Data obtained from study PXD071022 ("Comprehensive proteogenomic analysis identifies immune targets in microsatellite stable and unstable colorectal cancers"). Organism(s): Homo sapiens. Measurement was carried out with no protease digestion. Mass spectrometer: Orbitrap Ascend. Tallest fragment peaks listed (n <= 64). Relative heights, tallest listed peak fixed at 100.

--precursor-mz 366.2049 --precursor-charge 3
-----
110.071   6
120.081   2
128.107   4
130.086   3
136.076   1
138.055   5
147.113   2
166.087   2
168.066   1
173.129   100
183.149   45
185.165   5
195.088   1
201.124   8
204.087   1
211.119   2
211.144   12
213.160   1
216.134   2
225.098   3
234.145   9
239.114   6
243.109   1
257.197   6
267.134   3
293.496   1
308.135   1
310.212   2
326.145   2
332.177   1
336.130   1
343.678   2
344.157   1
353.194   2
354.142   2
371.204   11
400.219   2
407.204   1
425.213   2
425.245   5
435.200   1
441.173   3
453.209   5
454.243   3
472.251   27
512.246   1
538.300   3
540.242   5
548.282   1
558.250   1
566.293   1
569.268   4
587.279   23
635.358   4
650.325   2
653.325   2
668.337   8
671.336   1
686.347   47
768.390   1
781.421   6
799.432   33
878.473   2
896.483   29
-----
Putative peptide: SLPLVDTHSK
Confidence: confident, 99%
Runners-up: none close
Modified residues: none | Monoisotopic mass: 1095.5924 Da | Backbone bonds with an ion: 8 of 9 | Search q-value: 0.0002 | Organism: Homo sapiens
Ion assignments: 110.071 is H immonium, 130.086 is y1-NH3, 147.113 is y1, 173.129 is a2, 183.149 is internal-LP-CO, 185.165 is internal-LV-CO, 201.124 is b2, 211.119 is internal-TH-CO, 211.144 is internal-LP, 213.160 is internal-LV, 216.134 is y2-H2O, 225.098 is internal-HS, 234.145 is y2, 239.114 is internal-TH, 308.135 is internal-THS-H2O, 310.212 is internal-PLV, 326.145 is internal-THS, 336.130 is internal-DTH-H2O, 343.678 is y6++, 353.194 is y3-H2O, 354.142 is internal-DTH, 371.204 is y3, 400.219 is y7++, 441.173 is internal-DTHS, 453.209 is internal-VDTH, 454.243 is y4-H2O, 472.251 is y4, 569.268 is y5-H2O, 587.279 is y5, 668.337 is y6-H2O, 686.347 is y6, 781.421 is y7-H2O, 799.432 is y7, 878.473 is y8-H2O, 896.483 is y8